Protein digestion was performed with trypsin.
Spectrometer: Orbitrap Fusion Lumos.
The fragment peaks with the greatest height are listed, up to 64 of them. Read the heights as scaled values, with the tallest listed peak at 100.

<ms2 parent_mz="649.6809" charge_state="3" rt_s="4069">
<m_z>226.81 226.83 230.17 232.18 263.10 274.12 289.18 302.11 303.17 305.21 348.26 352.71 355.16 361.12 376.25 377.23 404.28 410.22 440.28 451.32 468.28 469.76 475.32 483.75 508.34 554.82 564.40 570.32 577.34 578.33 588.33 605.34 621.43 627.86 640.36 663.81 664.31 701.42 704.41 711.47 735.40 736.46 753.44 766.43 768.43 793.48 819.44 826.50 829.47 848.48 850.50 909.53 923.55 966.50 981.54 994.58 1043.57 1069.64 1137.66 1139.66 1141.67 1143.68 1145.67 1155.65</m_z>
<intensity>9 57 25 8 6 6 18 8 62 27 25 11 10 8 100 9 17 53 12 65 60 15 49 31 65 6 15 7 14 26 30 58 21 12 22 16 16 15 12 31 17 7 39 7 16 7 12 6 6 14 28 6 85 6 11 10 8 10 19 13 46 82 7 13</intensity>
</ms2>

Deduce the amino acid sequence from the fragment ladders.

The neutral mass of the precursor (m/z 649.6809, 3+) is 1946.021 Da.

For the y series, read from the C-terminus and start from water plus a proton (19.018):
y1 451.32: +432.30 = K(+304.21)
y2 508.34: +57.02 = G
y3 621.43: +113.09 = L/I
y4 736.46: +115.03 = D
y5 793.48: +57.02 = G
y6 850.50: +57.02 = G
y7 981.54: +131.04 = M
Mass difference, last y ion to MH+: 965.49 = an open gap

b-ion ladder, read starting at the N-terminus, from a single proton (1.007):
b1 468.28: +467.27 = Y with the terminal +304.21
b2 605.34: +137.06 = H
b3 704.41: +99.07 = V
b4 819.44: +115.03 = maybe D
b5 966.50: +147.06 = F

So far the sequence reads (tmtpro)-YHV<gap 115.03>FMGGDLGK(tmtpro), with masses in place of the unread parts. Leu and Ile weigh the same, so both are written L.

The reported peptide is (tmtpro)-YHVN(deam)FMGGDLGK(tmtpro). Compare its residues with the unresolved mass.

N(deam) weighs 115.027, for the gap of 115.03.
The whole peptide comes to 1946.022 Da, against 1946.021 measured.

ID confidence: almost certain, 99%
Ions assigned: b2++ (303.17), tag ion (305.21), b3++ (352.71), internal MGGD (361.12), b4++ (410.22), a1 (440.28), y1 (451.32), b1 (468.28), b5++ (483.75), y2 (508.34), a2 (577.34), b2 (605.34), y3 (621.43), b9++ (663.81), b9++ isotope (664.31), b3 (704.41), y4 (736.46), y5 (793.48), b4 (819.44), y6 (850.50), b5 (966.50), y7 (981.54)